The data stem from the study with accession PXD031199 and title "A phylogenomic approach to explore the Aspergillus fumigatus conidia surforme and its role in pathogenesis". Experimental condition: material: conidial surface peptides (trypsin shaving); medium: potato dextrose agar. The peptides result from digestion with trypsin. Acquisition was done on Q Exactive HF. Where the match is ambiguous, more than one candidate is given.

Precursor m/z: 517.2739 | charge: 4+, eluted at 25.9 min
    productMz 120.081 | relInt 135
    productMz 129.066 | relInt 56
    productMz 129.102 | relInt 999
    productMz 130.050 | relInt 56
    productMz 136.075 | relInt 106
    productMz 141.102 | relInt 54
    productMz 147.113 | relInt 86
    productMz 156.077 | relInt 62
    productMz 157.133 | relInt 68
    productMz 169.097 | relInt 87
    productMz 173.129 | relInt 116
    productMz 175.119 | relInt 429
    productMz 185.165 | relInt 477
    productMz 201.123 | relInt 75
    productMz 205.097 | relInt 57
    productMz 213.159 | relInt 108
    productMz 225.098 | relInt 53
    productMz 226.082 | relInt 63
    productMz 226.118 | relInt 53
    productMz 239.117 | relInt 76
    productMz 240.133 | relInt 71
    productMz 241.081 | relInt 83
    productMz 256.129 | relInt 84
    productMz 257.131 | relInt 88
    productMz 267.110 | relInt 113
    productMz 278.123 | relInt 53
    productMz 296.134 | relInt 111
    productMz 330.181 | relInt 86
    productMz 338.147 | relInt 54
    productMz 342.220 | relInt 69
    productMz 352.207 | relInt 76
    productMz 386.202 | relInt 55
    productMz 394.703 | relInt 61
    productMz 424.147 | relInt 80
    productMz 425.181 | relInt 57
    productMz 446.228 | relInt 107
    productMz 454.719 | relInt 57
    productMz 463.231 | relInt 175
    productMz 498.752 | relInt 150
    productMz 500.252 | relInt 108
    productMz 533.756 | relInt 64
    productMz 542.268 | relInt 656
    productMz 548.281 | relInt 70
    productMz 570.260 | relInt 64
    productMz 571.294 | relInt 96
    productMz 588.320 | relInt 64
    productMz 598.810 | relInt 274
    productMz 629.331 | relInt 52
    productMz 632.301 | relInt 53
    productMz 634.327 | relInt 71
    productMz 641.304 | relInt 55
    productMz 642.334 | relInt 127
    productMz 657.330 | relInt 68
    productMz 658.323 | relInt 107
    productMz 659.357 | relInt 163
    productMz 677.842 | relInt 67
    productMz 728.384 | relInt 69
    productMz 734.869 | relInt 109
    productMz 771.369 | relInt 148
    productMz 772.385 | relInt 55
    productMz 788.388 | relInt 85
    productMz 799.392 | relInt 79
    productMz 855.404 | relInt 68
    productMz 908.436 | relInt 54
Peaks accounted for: y1 +R = 175.119, y5 = 588.320, y6 +A = 659.357, y6²⁺ = 330.181, y7²⁺ +E = 394.703, y8²⁺ +H = 463.231, y9²⁺ +A = 498.752, y10²⁺ +S = 542.268, y11²⁺ +I = 598.810, y12²⁺ +A = 634.327, y13²⁺ +S = 677.842, y14²⁺ +N = 734.869, y15²⁺ +E = 799.392, b2 +IV = 213.159, y4-NH3 = 500.252, y5-NH3 = 571.294, y6-NH3 = 642.334, y7-NH3 = 771.369, y8-NH3 = 908.436, y8-NH3²⁺ = 454.719, y10-NH3²⁺ = 533.756, a2 = 185.165, internal-AG = 129.066, internal-IS-CO = 173.129, internal-IS = 201.123, internal-HE = 267.110, internal-SAH-H2O = 278.123, internal-SAH = 296.134, internal-AHE = 338.147, internal-KQE = 386.202
Candidate peptides:
  IVKQENSAISAHEAAGRER - 99%
Molecular formula: C85H144N30O30
Theoretical neutral mass: 2065.0665 Da
Precursor mass error: +0.0 ppm
Intensity explained: 55%
Backbone bonds with an ion: 13 of 18